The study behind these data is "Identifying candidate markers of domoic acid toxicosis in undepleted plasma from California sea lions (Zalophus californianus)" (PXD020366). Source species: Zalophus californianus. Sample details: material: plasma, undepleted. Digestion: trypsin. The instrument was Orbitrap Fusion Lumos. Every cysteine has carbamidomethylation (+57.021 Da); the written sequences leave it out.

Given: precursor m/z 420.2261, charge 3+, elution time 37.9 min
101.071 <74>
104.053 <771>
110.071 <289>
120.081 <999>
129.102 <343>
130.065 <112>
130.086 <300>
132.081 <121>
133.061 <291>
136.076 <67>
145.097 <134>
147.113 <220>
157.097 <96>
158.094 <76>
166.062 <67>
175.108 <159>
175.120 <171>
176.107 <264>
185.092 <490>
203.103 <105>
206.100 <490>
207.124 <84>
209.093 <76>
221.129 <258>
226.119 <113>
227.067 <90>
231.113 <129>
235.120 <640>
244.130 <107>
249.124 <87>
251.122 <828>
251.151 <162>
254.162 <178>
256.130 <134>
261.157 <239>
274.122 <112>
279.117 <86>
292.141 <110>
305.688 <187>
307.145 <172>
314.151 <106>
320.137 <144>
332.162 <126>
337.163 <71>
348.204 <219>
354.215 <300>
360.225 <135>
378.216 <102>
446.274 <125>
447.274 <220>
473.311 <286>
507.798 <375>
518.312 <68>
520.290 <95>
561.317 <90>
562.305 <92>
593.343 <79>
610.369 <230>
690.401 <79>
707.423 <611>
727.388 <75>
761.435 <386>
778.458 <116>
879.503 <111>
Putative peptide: MFTTAPHLVNK
How sure: firm, 99%
PTMs: none; Calculated monoisotopic mass: 1257.6540 Da; Matched intensity: 68%; Bonds covered: 9 of 10; Protein match: Ceruloplasmin (LOC113918504, A0A6J2CL08); Organism: Zalophus californianus; Neutral mass: 1257.656 Da; Order not shown by the fragments: M1-F2
Ion assignments:
104.053,imm(M)
110.071,imm(H)
120.081,imm(F)
129.102,y(1)-H2O
130.086,y(1)-NH3
147.113,y(1)
175.108,int. TT-CO
185.092,int. TT-H2O
203.103,int. TT
207.124,int. PH-CO
221.129,int. FT-CO
231.113,int. FT-H2O
235.120,int. PH
244.130,y(2)-NH3
249.124,int. FT
251.122,a(2)
251.151,int. HL
261.157,y(2)
279.117,b(2)
305.688,y(5)++
348.204,int. PHL
354.215,y(6)++
360.225,y(3)
447.274,int. PHLV
473.311,y(4)
561.317,int. PHLVN
593.343,y(5)-NH3
610.369,y(5)
690.401,y(6)-NH3
707.423,y(6)
761.435,y(7)-NH3
778.458,y(7)
879.503,y(8)